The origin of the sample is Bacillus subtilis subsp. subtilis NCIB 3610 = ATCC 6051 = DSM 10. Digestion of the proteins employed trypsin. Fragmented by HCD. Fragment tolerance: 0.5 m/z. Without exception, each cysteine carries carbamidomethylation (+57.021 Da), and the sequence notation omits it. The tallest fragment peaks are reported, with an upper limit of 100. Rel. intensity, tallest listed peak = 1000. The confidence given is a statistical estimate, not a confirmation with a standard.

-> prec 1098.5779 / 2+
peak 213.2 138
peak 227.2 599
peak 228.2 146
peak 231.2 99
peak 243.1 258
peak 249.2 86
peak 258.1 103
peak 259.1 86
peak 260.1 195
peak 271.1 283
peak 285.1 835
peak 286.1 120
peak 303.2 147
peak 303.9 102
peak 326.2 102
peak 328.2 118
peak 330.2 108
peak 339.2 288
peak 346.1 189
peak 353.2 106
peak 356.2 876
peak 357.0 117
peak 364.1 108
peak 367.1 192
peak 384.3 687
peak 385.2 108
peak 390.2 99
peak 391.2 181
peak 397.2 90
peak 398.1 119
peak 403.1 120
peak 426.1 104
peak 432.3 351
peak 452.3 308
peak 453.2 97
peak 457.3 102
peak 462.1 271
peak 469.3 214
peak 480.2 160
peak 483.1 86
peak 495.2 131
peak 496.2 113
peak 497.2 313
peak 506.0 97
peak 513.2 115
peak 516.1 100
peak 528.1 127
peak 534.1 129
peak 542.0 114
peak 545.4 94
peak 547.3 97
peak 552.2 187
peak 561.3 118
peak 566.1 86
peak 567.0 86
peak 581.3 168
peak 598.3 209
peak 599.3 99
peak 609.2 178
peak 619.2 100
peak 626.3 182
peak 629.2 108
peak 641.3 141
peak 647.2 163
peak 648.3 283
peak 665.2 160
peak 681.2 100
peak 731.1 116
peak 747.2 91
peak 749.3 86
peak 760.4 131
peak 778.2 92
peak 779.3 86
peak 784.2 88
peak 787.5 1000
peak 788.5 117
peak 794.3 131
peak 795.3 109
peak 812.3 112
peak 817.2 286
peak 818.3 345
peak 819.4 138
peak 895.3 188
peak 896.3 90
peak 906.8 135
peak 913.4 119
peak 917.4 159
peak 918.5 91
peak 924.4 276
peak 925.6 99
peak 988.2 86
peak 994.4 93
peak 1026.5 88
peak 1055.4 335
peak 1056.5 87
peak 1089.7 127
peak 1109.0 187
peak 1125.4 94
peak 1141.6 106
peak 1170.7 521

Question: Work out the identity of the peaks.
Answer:
ion	m/z
y2 +IK	260.1
y3 +M	391.2
y4 +A	462.1
y5 +V	561.3
y7 +PE	787.5
y8 +H	924.4
y9 +M	1055.4
y10 +D	1170.7
b3 +LGN	285.1
b4 +V	384.3
b5 +L	497.2
b6 +E	626.3
b8 +SV	812.3
b9 +T	913.4
b10 +L	1026.5
b11 +D	1141.6
b15^2	818.3
y2-NH3	243.1
b4-NH3	367.1
b5-NH3	480.2
b6-NH3	609.2
b8-H2O	794.3
b9-H2O	895.3
a4	356.2
a6	598.3
p-H2O^2	1089.7
b4+i	385.2
y7+i	788.5
b9-H2O+i	896.3
y8+i	925.6
y9+i	1056.5

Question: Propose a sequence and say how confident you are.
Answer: LGNVLESVTLDMHPEVAMIK, confident

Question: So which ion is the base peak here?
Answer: m/z 787.5, ion y7, the last 7 residues (PEVAMIK), charge 1+.